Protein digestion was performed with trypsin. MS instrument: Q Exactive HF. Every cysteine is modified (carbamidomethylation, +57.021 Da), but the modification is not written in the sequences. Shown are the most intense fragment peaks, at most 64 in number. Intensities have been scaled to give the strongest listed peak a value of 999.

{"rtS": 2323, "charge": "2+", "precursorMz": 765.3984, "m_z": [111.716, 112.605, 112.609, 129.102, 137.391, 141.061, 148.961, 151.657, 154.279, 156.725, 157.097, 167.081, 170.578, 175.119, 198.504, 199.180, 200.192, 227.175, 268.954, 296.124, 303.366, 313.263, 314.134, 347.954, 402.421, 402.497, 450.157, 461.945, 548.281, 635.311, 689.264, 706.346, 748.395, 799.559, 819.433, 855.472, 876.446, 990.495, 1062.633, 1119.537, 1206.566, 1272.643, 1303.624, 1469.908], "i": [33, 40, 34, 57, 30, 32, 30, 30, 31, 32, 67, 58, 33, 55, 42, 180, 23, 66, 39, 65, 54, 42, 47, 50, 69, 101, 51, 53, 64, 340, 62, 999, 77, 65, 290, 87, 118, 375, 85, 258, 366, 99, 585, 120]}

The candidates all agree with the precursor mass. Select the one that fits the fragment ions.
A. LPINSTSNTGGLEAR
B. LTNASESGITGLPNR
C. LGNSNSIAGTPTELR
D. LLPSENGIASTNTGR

(D)
The matched b and y ions number 2 for A, 1 for B, 1 for C and 11 for D.

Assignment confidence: 99%
Marked peaks: 706.35 is y(7) | 1303.62 is y(13) | 990.50 is y(10) | 1206.57 is y(12) | 635.31 is y(6) | 819.43 is y(8) | 1119.54 is y(11) | 199.18 is a(2) | 876.45 is y(9) | 227.18 is b(2) | 296.12 is internal PSE-H2O | 548.28 is y(5) | 175.12 is y(1) | 314.13 is internal PSE